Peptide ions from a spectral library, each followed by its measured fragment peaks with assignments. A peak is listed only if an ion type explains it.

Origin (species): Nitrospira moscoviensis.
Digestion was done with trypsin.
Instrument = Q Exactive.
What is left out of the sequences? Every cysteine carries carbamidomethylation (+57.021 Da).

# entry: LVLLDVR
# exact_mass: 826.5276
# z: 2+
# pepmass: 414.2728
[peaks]
615.3838[11%] y5+
502.2969[3%] y4+
389.2144[4%] y3+
372.1882[2%] y3-NH3+
274.1876[42%] y2+
213.1606[12%] b2+
185.1650[33%] a2+
175.1198[13%] y1+
158.0931[4%] y1-NH3+
112.0874[3%] imm. R-NH3
86.0972[100%] imm. L/I
72.0817[33%] imm. V
Estimated confidence: secure, 98%

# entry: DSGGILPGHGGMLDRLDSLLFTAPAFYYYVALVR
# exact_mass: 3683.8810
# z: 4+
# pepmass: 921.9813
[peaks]
1361.7263[100%] y11+
1264.6716[22%] y10+
1193.6471[48%] y9+
1154.0740[15%] b23-NH3++
1153.5830[10%] b23-H2O++
1118.5718[18%] b22-NH3++
1118.0670[10%] b22-H2O++
1076.5515[19%] b21++
1046.5703[76%] y8+
1003.0224[35%] b20++
946.4760[30%] b19++
937.4681[18%] b19-H2O++
889.9296[11%] b18++
883.5074[94%] y7+
720.4427[73%] y6+
557.3825[36%] y5+
543.2801[14%] b6+
515.2845[10%] a6+
458.3114[40%] y4+
430.1945[42%] b5+
412.1826[14%] b5-H2O+
402.2003[20%] a5+
387.2724[16%] y3+
327.1344[12%] internal YY
317.1097[38%] b4+
316.1651[26%] internal PAF
299.1398[21%] internal YY-CO
274.1880[13%] y2+
257.1636[9%] y2-NH3+
Estimated confidence: secure, 99%